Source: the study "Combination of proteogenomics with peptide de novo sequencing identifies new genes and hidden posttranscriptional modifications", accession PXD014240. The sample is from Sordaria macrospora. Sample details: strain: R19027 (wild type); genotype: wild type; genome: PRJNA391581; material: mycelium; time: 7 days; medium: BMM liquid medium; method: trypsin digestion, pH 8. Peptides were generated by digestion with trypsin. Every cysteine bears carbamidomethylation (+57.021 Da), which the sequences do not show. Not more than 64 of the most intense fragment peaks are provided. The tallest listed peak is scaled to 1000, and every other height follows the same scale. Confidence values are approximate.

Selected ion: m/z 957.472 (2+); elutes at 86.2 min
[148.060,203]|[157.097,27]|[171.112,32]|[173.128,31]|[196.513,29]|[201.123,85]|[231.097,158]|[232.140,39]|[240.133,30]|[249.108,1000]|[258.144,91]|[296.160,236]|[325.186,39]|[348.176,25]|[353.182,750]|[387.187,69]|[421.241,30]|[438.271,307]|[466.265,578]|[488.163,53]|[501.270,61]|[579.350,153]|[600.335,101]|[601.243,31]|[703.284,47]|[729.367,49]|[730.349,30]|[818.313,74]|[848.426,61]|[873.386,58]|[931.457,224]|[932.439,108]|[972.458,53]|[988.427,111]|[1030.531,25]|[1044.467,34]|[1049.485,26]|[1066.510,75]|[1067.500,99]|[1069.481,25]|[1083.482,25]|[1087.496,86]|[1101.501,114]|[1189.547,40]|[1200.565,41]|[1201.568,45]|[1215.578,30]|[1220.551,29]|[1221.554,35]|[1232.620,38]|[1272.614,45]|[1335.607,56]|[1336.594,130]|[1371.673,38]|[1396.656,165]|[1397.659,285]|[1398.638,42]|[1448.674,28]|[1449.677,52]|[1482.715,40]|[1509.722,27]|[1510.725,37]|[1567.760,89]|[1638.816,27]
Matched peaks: 148.060 (y1), 157.097 (int(GV)), 171.112 (int(LG)), 173.128 (int(VT-CO)), 201.123 (int(VT)), 231.097 (y2-H2O), 240.133 (int(EK-H2O)), 249.108 (y2), 258.144 (int(EK)), 296.160 (b3), 325.186 (a4), 348.176 (y3), 353.182 (b4), 387.187 (y4-H2O), 438.271 (a5), 466.265 (b5), 488.163 (int(DDQE)), 579.350 (b6), 848.426 (y8), 1049.485 (b10-NH3), 1066.510 (b10), 1220.551 (y11), 1221.554 (y11 iso1), 1396.656 (b13), 1448.674 (y13)
Assignment: (pyro)-QALGLLDDQEKSDLGVTE
Certainty: 0.99
Monoisotopic mass: 1912.9266 Da; Matched intensity: 63%; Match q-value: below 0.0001; Organism: Sordaria macrospora